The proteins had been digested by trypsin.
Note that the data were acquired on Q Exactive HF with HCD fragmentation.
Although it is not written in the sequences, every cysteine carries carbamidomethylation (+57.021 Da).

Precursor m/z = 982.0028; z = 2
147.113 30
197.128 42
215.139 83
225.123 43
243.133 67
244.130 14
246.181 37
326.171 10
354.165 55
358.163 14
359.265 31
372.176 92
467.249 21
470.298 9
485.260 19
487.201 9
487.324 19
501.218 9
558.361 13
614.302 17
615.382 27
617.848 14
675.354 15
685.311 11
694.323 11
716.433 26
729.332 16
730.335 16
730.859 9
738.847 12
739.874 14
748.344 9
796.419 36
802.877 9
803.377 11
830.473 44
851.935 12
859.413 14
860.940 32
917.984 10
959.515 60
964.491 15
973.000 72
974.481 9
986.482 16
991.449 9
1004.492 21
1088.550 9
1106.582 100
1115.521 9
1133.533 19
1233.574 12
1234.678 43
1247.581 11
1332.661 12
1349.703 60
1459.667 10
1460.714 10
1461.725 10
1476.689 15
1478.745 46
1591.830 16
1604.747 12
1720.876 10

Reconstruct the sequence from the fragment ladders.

The uncharged mass of the precursor at m/z 982.0028 (2+) is 1961.991 Da.

Series: y; read from: C-terminus; start: water plus a proton (19.018):
y1 147.113: +128.095 = K
y2 246.181: +99.068 = V
y3 359.265: +113.084 = L/I
y4 487.324: +128.059 = Q
y5 558.361: +71.037 = A
y6 615.382: +57.021 = G
y7 716.433: +101.051 = T
y8 830.473: +114.040 = N
y9 959.515: +129.042 = E
y10 1106.582: +147.067 = F
y11 1234.678: +128.096 = K
y12 1349.703: +115.025 = D
y13 1478.745: +129.042 = E
y14 1591.830: +113.085 = L/I
y15 1720.876: +129.046 = E
Intact peptide (MH+) less the final y ion: 242.12 = possibly E + L/I, or K + N (order not shown)

b ladder (N-terminus first), start = proton (1.007):
b2 243.133: +242.126 = possibly E + L/I, or K + N (order not shown)
b3 372.176: +129.043 = E
b4 485.260: +113.084 = L/I
b5 614.302: +129.042 = E
b6 729.332: +115.030 = D
b8 1004.492: +275.160 = possibly F + K (order not shown)
b9 1133.533: +129.041 = E
b10 1247.581: +114.048 = N
b? 1476.689: +229.108 = possibly Q + T (order not shown)
b? 1604.747: +128.058 = Q
The last b ion falls 340.24 short of MH+ minus water, which corresponds to an unresolved gap

Sequence with mass gaps: <242.126>ELEDKFENTGAQLVK. Leu and Ile weigh the same, so both are written L.

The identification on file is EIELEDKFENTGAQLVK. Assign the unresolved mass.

242.126: EI, 242.127 by calculation
The whole peptide comes to 1961.995 Da, against 1961.991 measured.

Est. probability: 99%
Matched peaks: y(1)+ at 147.11; a(2)+ at 215.14; b(2)-H2O+ at 225.12; b(2)+ at 243.13; internal-DK at 244.13; y(2)+ at 246.18; b(3)-H2O+ at 354.17; internal-LED at 358.16; y(3)+ at 359.27; b(3)+ at 372.18; b(4)-H2O+ at 467.25; y(4)-NH3+ at 470.30; b(4)+ at 485.26; internal-ELED at 487.20; y(4)+ at 487.32; y(5)+ at 558.36; b(5)+ at 614.30; y(6)+ at 615.38; y(11)++ at 617.85; y(12)++ at 675.35; b(12)-H2O++ at 694.32; y(7)+ at 716.43; b(6)+ at 729.33; b(13)-NH3++ at 730.34; b(13)++ at 738.85; y(13)++ at 739.87; y(14)++ at 796.42; b(14)++ at 802.88; b(14)++ M+1 at 803.38; y(8)+ at 830.47; y(15)-H2O++ at 851.94; b(15)++ at 859.41; y(15)++ at 860.94; y(9)+ at 959.52; precursor-H2O++ at 973.00; b(8)-H2O+ at 986.48; b(8)+ at 1004.49; y(10)+ at 1106.58; b(9)-H2O+ at 1115.52; b(9)+ at 1133.53; y(11)+ at 1234.68; b(10)+ at 1247.58; y(12)+ at 1349.70; b(13)-NH3+ at 1459.67; y(13)-NH3+ at 1461.73; b(13)+ at 1476.69; y(13)+ at 1478.75; y(14)+ at 1591.83; b(14)+ at 1604.75; y(15)+ at 1720.88